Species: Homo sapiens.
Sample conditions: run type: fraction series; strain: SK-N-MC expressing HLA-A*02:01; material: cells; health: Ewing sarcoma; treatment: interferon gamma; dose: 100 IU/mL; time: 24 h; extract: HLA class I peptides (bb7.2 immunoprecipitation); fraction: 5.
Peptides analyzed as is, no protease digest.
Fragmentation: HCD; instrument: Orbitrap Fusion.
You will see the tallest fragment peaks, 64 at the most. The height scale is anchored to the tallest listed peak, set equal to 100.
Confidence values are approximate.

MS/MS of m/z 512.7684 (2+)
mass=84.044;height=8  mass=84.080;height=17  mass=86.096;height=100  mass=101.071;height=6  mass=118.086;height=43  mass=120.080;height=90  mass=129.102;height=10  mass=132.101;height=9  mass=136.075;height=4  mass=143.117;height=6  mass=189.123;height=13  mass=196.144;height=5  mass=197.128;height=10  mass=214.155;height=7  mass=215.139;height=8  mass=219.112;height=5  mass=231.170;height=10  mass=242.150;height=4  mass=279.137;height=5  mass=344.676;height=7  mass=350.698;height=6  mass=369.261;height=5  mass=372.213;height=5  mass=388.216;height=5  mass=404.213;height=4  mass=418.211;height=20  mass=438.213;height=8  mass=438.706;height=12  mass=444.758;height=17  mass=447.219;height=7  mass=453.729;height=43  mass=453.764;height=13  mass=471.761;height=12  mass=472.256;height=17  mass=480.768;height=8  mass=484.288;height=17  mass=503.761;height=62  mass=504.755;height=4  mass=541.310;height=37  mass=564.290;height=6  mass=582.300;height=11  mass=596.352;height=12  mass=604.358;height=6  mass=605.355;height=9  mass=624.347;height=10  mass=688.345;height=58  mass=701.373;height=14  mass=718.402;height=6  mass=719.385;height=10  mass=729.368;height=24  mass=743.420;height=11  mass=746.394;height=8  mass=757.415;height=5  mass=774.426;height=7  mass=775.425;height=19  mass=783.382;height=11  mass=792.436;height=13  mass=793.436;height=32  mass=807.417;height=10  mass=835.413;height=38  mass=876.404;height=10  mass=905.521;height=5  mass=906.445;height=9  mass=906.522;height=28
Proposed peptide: QLGRGSFM[+15.9949]L - likely
Observed mass: 1023.522 Da
Fragment assignments: y1 (132.101) | y2 (279.137) | y7 (783.382) | b2 (242.150) | b7 (746.394) | b8^2 (447.219) | y2-64 (215.139) | y7-64 (719.385) | b6-17 (582.300) | b7-17 (729.368) | b8-17 (876.404) | b8-18^2 (438.213) | b8-17^2 (438.706) | a1 (101.071) | a2 (214.155) | a7 (718.402) | precursor-64^2 (480.768) | precursor-18^2 (503.761) | immonium Q-17 (84.044) | immonium L/I (86.096) | immonium F (120.080)
Another precursor seems to contribute: RIVDGM[+15.9949]FAV, charge 2, m/z 512.27; its peaks: y1 (118.086) | y2 (189.123) | b3 (369.261) | b4 (484.288) | b5 (541.310) | b6 (688.345) | b7 (835.413) | b8 (906.445)